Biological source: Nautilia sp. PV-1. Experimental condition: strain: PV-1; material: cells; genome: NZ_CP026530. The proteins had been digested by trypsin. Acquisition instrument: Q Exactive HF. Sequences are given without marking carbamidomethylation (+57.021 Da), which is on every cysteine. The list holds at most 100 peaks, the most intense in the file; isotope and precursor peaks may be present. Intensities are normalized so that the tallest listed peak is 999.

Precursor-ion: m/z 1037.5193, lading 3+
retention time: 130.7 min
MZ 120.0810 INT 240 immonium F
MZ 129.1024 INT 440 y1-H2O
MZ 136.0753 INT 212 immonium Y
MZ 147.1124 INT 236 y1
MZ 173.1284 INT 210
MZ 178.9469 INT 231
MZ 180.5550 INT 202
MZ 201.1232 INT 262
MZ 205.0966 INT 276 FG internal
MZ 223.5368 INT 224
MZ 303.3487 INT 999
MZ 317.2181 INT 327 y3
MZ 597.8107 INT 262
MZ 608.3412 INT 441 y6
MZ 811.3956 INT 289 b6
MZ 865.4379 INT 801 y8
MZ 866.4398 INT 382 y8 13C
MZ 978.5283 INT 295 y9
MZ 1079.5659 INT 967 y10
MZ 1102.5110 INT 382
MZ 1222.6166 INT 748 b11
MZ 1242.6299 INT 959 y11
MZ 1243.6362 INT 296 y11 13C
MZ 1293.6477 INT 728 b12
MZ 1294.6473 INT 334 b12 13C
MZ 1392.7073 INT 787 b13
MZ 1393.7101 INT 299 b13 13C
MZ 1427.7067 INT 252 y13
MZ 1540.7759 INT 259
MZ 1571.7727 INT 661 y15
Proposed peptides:
* KYYNELGPTGVAVFGSGQYTIQEGYAAVK, probability 0.90
Mods: none | Molecular formula: C143H212N34O44 | Monoisotopic mass: 3109.5397 Da | Cleavages seen: 13 of 28 | From protein: Periplasmic nitrate reductase (napA, B9L8L4) | Location: 135-163 | Observed mass: 3109.536 Da | Residues the ladder does not order: K1-L6, G7-V11, G15-S16, G17-Q18, Q22-E23, G24-A26, A27-V28